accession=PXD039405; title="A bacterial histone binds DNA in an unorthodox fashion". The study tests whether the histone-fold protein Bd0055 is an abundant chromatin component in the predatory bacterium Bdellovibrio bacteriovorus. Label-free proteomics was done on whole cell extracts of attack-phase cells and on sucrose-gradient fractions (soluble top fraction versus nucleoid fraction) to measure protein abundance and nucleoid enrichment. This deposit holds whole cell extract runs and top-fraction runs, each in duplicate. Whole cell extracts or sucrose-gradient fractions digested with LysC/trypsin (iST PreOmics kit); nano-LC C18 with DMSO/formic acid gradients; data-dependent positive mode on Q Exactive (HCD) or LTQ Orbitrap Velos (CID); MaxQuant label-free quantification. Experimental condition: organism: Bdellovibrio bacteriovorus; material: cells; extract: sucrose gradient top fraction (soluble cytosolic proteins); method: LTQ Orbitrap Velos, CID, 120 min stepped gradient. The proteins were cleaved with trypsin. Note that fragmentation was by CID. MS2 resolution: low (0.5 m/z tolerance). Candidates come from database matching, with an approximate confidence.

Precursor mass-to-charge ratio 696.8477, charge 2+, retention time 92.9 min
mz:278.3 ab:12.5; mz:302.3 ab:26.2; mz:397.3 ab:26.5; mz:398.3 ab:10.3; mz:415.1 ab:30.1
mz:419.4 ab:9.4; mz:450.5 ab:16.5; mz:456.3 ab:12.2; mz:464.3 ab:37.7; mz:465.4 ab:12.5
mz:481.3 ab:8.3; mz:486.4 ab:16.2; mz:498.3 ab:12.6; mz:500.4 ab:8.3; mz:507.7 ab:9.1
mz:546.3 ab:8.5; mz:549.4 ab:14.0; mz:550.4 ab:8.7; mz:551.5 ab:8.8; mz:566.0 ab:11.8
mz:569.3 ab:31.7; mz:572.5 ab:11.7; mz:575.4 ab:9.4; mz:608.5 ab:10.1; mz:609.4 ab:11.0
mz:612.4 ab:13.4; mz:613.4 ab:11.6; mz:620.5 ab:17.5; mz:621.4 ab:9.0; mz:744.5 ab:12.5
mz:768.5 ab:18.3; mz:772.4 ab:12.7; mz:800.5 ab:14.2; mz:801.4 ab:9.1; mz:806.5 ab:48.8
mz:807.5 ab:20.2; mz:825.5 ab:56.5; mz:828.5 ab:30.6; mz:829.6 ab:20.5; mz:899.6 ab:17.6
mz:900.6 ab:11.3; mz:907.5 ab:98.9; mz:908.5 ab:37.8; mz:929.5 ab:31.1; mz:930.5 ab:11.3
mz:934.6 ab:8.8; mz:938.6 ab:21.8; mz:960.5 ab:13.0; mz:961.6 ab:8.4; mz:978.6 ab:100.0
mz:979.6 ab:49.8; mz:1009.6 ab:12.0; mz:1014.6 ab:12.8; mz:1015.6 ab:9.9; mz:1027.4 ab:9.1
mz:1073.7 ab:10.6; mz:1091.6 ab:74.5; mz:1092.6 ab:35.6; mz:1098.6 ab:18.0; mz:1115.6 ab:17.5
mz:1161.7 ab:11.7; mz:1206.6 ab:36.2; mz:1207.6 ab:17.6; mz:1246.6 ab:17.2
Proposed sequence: K[Carboxymethyl]DIATNVEWMK
P(correct): 0.75
Observed mass: 1391.681 Da
Identified fragments: y2+ at 278.3, y3+ at 464.3, y6+ at 806.5, y7+ at 907.5, y8+ at 978.6, y9+ at 1091.6, y9++ at 546.3, y10+ at 1206.6, b2+ at 302.3, b3+ at 415.1, b4+ at 486.4, b7+ at 800.5, b8+ at 929.5, b9+ at 1115.6, b10+ at 1246.6, b3-H2O+ at 397.3, b5-H2O+ at 569.3, b9-NH3+ at 1098.6, y3+ isotope at 465.4, b7+ isotope at 801.4, y6+ isotope at 807.5, y7+ isotope at 908.5, b8+ isotope at 930.5, y8+ isotope at 979.6, y9+ isotope at 1092.6, y10+ isotope at 1207.6